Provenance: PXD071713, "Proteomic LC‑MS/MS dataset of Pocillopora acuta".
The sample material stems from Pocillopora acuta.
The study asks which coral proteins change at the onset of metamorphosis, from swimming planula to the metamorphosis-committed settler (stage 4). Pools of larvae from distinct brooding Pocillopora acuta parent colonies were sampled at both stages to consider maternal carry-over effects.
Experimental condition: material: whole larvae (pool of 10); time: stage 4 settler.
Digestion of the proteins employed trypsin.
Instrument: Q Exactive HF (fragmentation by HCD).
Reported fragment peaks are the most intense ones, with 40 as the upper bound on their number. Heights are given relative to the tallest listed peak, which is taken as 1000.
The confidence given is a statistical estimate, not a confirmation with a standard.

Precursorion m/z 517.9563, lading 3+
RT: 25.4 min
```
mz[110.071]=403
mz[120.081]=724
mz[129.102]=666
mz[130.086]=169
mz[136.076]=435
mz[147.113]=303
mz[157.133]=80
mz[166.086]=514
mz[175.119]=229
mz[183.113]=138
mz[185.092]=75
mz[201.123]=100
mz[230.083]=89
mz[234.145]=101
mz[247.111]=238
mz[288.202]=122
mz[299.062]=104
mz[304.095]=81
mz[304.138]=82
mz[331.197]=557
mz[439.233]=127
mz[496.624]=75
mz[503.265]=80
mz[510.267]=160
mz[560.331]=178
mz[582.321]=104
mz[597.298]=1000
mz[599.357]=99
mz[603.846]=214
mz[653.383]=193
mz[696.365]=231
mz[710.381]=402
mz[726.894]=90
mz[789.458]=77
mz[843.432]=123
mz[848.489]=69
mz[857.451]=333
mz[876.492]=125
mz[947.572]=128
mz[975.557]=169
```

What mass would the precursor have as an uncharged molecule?
1550.847 Da, obtained as 3 × (m/z − 1.00728).

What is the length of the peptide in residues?
14 residues.

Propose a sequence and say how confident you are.
VM[+15.9949]VSPPRVEPIPSK - 0.99

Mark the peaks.
129.10 [y1-H2O+] | 331.20 [y3+] | 147.11 [y1+] | 247.11 [b2+] | 603.85 [y11++] | 653.38 [y12++] | 560.33 [y10++] | 130.09 [y1-NH3+] | 183.11 [b2-CH4SO+] | 234.15 [y2+] | 726.89 [y13++] | 496.62 [precursor-CH4SO+++]
Probably mixed in: KPLGDAQFVSATYR (3+, m/z 518.27): 175.12 [y1+] | 510.27 [y4+] | 582.32 [b6+] | 597.30 [y5+] | 696.37 [y6+] | 710.38 [b7+] | 843.43 [y7+] | 857.45 [b8+]